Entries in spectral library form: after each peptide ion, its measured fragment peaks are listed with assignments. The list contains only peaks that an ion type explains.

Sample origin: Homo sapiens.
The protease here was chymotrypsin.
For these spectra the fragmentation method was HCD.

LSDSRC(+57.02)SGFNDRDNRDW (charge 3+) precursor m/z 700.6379
159.092 3 imm W
173.129 4 a(2)
201.124 4 b(2)
205.098 3 y(1)
320.125 2 y(2)
431.204 23 y(6)(2+)
590.270 29 y(4)
595.591 100 y(14)(3+)
633.933 5 y(15)(3+)
662.945 2 y(16)(3+)
694.636 24 precursor-H2O(3+)
694.968 40 precursor-NH3(3+)
698.310 3 b(12)(2+)
705.297 4 y(5)
755.823 54 b(13)(2+)
771.315 8 y(12)(2+)
840.850 3 y(13)-NH3(2+)
863.370 3 b(8)
882.383 3 b(15)-NH3(2+)
884.367 10 y(14)-NH3(2+)
939.896 10 b(16)-NH3(2+)
941.883 14 y(15)-NH3(2+)
985.399 21 y(16)-NH3(2+)
1010.440 3 b(9)
1073.443 3 y(8)-NH3
1239.510 14 b(11)
Estimated probability: 0.99

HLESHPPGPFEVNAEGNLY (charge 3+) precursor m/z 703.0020
172.072 11 internal GN
182.082 28 y(1)
201.087 8 internal AE
223.156 12 a(2)
251.151 29 b(2)
283.104 8 internal EGN-H2O
285.157 8 internal VNA
295.166 21 y(2)
301.115 8 internal EGN
380.194 7 b(3)
550.272 15 b(10)(2+)
576.291 15 a(5)
586.275 18 b(5)-H2O
604.286 50 b(5)
614.793 69 b(11)(2+)
664.327 61 b(12)(2+)
712.344 6 b(13)-H2O(2+)
712.841 6 b(13)-NH3(2+)
721.349 86 b(13)(2+)
748.361 9 b(14)-NH3(2+)
756.868 78 b(14)(2+)
812.879 9 b(15)-NH3(2+)
821.390 49 b(15)(2+)
841.391 11 b(16)-NH3(2+)
849.900 46 b(16)(2+)
897.916 11 b(17)-H2O(2+)
898.412 22 b(17)-NH3(2+)
906.921 100 b(17)(2+)
963.464 11 b(18)(2+)
1228.578 9 b(11)
1327.646 10 b(12)
Estimated probability: 0.99